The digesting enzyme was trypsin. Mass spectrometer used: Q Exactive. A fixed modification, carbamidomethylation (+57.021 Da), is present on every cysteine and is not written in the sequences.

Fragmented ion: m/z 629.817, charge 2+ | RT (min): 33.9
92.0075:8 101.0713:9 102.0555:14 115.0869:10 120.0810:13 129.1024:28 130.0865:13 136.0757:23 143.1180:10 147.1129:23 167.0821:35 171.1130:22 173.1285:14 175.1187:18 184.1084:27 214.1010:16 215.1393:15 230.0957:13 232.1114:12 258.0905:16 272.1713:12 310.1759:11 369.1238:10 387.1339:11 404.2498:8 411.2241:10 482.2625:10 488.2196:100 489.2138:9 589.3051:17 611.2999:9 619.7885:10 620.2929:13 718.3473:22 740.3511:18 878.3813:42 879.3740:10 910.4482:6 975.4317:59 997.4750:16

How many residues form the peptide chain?
11 residues in total.

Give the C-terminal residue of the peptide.
R = arginine.

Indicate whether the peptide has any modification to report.
No modification to report.

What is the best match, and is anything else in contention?
1) LGLPCENQATR - high

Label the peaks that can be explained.
175.12	y1
589.31	y5
718.35	y6
878.38	y7
975.43	y8
488.22	y8++
171.11	b2
143.12	a2
369.12	internal PCE-H2O
387.13	internal PCE
101.07	imm Q
102.06	imm E

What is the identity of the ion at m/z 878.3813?
Peak m/z 878.3813 -> y7: the last 7 residues (CENQATR), charge 1+.

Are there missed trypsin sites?
None present.

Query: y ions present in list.
y1, y5, y6, y7 and y8.

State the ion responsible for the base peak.
The ion y8++ gives the peak at m/z 488.2196; it corresponds to the last 8 residues (PCENQATR), charge 2+.